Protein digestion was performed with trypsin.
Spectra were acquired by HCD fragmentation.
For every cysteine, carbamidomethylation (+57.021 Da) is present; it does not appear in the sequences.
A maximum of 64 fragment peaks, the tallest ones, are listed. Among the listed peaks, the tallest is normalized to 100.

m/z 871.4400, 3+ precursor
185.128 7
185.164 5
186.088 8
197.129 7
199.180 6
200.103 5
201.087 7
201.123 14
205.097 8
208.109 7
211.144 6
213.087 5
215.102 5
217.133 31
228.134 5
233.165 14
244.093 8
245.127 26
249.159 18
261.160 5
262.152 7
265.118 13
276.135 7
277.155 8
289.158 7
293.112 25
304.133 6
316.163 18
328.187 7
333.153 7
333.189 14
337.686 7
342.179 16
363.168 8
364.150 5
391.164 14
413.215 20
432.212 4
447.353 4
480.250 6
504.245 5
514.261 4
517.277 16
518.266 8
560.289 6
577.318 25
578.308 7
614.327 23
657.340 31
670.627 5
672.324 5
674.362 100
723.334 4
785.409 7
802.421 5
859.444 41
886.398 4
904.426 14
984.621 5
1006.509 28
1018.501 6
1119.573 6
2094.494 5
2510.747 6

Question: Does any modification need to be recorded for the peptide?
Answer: Yep: oxidation on M6.

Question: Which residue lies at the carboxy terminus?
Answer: Arginine (R).

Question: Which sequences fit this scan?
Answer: VDLWSM(ox)GVILYEALFGQPPFASR (probable, 90%)

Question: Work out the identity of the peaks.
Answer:
| m/z | ion |
|---|---|
| 262.152 | y2 |
| 333.189 | y3 |
| 480.250 | y4 |
| 577.318 | y5 |
| 289.158 | y5 2+ |
| 674.362 | y6 |
| 337.686 | y6 2+ |
| 802.421 | y7 |
| 859.444 | y8 |
| 1006.509 | y9 |
| 215.102 | b2 |
| 328.187 | b3 |
| 514.261 | b4 |
| 904.426 | b8 |
| 245.127 | y2-NH3 |
| 316.163 | y3-NH3 |
| 560.289 | y5-NH3 |
| 657.340 | y6-NH3 |
| 185.128 | AL internal |
| 186.088 | GQ internal |
| 201.087 | EA internal |
| 205.097 | FG internal |
| 233.165 | LF-CO internal |
| 249.159 | LY-CO internal |
| 261.160 | LF internal |
| 265.118 | YE-CO internal |
| 277.155 | LY internal |
| 293.112 | YE internal |
| 304.133 | M(ox)GV internal |
| 342.179 | PPF internal |
| 364.150 | YEA internal |
| 391.164 | SM(ox)GV internal |
| 413.215 | PPFA internal |

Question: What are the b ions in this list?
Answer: b2, b3, b4 and b8.

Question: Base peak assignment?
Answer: The peak at m/z 674.362 is y6: the last 6 residues (PPFASR), charge 1+.

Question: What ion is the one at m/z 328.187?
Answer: At m/z 328.187: b3, corresponding to the first 3 residues (VDL), charge 1+.